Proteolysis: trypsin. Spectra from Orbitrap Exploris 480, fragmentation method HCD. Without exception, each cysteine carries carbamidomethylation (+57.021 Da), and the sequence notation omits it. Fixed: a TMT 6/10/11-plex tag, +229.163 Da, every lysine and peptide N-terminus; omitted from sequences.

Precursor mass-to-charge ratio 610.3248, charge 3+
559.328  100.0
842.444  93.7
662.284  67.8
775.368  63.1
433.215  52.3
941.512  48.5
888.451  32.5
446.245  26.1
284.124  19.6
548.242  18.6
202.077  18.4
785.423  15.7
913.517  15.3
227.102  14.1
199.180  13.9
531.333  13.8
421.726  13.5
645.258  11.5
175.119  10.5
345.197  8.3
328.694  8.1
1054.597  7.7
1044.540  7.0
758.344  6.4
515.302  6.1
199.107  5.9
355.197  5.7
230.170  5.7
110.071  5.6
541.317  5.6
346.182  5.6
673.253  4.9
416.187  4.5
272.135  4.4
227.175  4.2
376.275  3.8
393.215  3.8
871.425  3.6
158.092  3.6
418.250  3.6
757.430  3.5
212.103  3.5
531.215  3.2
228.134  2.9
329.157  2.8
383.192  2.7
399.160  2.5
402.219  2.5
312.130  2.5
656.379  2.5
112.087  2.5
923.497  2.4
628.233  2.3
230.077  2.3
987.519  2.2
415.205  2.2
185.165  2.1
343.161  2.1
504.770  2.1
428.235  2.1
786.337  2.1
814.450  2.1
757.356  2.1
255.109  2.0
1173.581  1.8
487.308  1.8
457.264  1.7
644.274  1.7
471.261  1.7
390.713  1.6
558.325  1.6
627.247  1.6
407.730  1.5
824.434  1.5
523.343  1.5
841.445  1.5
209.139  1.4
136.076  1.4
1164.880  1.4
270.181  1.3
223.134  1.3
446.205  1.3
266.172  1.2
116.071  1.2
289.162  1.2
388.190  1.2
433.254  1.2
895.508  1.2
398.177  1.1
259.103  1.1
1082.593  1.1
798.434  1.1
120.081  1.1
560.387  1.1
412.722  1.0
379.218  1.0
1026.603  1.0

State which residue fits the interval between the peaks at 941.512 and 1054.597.
Delta = 113.085; match: leucine or isoleucine (L/I) (residue mass 113.084).

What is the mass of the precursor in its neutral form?
1827.953 Da, which is the difference m/z − 1.00728 multiplied by 3.

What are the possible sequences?
#1 DTLPEGVIINDSGNR (near certain)

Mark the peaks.
112.087 imm. R-NH3; 158.092 y(1)-NH3; 175.119 y(1); 199.107 internal PE-CO; 199.180 internal II-CO; 227.102 internal PE; 227.175 internal II; 228.134 internal IN; 230.077 internal ND; 230.170 cleaved tag; 259.103 internal SGN; 270.181 internal GVI; 272.135 y(2)-NH3; 284.124 internal PEG; 289.162 y(2); 329.157 y(3)-NH3; 343.161 internal IND; 345.197 b(1); 346.182 y(3); 383.192 internal PEGV; 388.190 y(7)²⁺; 415.205 y(4)-H2O; 416.187 y(4)-NH3; 418.250 a(2); 428.235 b(2)-H2O; 433.215 y(4); 446.245 b(2); 531.215 y(5)-NH3; 531.333 a(3); 541.317 b(3)-H2O; 548.242 y(5); 559.328 b(3); 644.274 y(6)-H2O; 645.258 y(6)-NH3; 656.379 b(4); 662.284 y(6); 757.356 y(7)-H2O; 757.430 a(5); 758.344 y(7)-NH3; 775.368 y(7); 785.423 b(5); 814.450 a(6); 824.434 b(6)-H2O; 842.444 b(6); 871.425 y(8)-NH3; 888.451 y(8); 913.517 a(7); 923.497 b(7)-H2O; 941.512 b(7); 987.519 y(9); 1026.603 a(8); 1044.540 y(10); 1054.597 b(8); 1173.581 y(11)

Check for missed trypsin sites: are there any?
Zero missed sites.

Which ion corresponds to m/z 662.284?
m/z 662.284 is y(6): the last 6 residues (NDSGNR), charge 1+.

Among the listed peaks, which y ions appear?
y1, y2, y3, y4, y5, y6, y7, y8, y9, y10 and y11.

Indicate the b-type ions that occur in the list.
b1, b2, b3, b4, b5, b6, b7 and b8.